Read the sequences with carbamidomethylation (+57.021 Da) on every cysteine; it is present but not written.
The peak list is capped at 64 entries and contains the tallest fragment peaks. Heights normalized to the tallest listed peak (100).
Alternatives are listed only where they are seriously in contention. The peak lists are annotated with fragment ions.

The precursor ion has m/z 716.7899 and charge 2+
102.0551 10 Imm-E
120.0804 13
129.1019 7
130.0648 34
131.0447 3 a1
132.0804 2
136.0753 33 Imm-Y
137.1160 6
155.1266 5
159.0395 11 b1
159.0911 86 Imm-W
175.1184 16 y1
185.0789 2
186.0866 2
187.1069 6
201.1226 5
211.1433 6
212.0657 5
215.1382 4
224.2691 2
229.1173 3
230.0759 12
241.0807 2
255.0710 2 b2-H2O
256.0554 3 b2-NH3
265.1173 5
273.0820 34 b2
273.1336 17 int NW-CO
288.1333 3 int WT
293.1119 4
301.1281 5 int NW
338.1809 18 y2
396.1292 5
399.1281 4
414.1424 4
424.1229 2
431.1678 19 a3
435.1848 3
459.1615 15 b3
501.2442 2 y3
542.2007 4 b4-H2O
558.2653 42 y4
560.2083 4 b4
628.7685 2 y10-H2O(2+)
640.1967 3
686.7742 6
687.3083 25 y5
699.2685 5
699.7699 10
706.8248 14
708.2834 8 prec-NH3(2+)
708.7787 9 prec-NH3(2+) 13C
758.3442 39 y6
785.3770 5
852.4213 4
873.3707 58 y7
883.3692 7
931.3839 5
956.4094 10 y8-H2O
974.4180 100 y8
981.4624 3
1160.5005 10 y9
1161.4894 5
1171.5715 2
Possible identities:
1) (carb)-DNWTDAEGYYR, 0.99
Precursor error: -2.7 ppm | Bond coverage: 10 of 10 | Protein: Serine/threonine-protein kinase PRP4 homolog (PRP4K, Q13523) | Taxon: Homo sapiens | Neutral mass: 1431.565 Da

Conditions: The sample material stems from Homo sapiens. The sample: material: cells; strain: 143B.TK- and its rho0 derivative (mixed); method: SILAC labelling, Q Exactive; silac mix: rho0 cells versus parental 143B.TK- cells; fraction: pH 3. Cleaved with trypsin. The fragments were produced by HCD.